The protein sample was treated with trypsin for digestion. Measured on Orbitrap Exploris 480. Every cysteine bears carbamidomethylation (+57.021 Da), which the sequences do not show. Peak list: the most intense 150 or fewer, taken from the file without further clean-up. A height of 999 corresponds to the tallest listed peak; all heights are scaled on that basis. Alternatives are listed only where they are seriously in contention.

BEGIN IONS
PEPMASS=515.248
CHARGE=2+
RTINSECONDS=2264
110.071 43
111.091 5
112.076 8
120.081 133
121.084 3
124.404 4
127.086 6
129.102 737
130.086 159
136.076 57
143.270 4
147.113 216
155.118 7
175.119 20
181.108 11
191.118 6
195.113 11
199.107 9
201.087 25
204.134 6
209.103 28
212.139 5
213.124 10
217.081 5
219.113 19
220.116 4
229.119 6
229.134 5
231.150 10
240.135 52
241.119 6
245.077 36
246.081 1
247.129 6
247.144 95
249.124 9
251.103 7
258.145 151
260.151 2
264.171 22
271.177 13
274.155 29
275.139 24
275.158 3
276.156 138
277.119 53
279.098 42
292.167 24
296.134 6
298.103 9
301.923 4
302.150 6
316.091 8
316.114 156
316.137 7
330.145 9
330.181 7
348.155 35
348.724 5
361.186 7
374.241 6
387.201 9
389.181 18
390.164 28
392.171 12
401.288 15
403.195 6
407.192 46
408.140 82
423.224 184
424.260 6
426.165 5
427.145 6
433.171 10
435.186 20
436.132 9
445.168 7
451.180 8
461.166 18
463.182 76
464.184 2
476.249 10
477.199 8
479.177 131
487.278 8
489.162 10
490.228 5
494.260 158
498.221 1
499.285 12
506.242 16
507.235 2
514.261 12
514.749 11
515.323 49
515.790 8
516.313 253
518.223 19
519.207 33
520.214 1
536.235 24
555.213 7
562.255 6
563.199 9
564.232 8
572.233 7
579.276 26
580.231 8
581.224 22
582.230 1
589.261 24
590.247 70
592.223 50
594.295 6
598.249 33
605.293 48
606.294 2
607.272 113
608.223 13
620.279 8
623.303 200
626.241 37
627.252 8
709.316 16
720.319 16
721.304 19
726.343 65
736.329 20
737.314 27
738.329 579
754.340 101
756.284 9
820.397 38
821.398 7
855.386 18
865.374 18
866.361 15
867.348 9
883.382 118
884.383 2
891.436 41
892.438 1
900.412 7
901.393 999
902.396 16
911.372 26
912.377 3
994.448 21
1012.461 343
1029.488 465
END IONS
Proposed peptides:
1. KYDEAFEK: 0.99
Elemental formula: C47H68N10O16; Calculated monoisotopic mass: 1028.4815 Da; Cleavages seen: 7 of 7; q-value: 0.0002; Neutral mass: 1028.481 Da; Peptide ends: one end was not made by the enzyme; Order not shown by the fragments: none
Peak labels:
901.39 y7
129.10 y1-18
738.33 y6
1029.49 p
147.11 y1
623.30 y5
423.22 y3
130.09 y1-17
494.26 y4
316.11 int(DEA)
258.15 y2-18
276.16 y2
120.08 F immonium
479.18 int(YDEA)
883.38 b7
607.27 b5
754.34 b6
408.14 int(YDE)
463.18 int(DEAF)
590.25 b5-17
726.34 a6
136.08 Y immonium
277.12 int(FE)
605.29 y5-18
407.19 b3
279.10 int(YD)
245.08 int(DE)
348.16 int(EAF)
519.21 b4-17
274.16 b2-18
390.16 b3-17
737.31 b6-17
579.28 a5
201.09 int(EA)
536.24 b4
275.14 b2-17
589.26 b5-18
292.17 b2
264.17 a2
736.33 b6-18
219.11 int(AF)
721.30 y6-17
518.22 b4-18
855.39 a7
389.18 b3-18
865.37 b7-18
720.32 y6-18
902.40 y7 isotope
506.24 p-18^2
866.36 b7-17
476.25 y4-18
330.15 int(EAF-18)
298.10 int(DEA-18)
249.12 int(FE-28)
477.20 int(EAFE)
251.10 int(YD-28)
191.12 int(AF-28)
217.08 int(DE-28)
220.12 int(AF) isotope
121.08 F immonium isotope
275.16 b2-18 isotope
464.18 int(DEAF) isotope
884.38 b7 isotope
606.29 y5-18 isotope
520.21 b4-17 isotope
246.08 int(DE) isotope